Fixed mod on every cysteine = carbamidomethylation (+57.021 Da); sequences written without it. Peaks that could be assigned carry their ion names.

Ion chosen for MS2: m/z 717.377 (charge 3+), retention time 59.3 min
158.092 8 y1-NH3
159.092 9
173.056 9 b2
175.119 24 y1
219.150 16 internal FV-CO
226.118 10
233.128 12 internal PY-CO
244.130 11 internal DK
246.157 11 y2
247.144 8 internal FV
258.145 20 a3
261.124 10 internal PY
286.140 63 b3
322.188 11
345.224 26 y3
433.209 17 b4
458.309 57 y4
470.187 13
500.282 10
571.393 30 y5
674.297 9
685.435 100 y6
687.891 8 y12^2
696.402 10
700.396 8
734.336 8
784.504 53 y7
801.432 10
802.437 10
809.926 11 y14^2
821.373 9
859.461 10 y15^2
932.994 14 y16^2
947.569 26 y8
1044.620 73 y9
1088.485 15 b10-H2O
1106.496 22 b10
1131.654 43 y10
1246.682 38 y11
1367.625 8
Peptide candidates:
#1 DGLFVEDKDSPYVNLLVAR (0.99)
Modified residues: none; Theoretical neutral mass: 2149.1055 Da; Explained intensity: 85%; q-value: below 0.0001

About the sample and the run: Proteins were digested with trypsin. Fragment spectra were generated by HCD and measured on Q Exactive HF.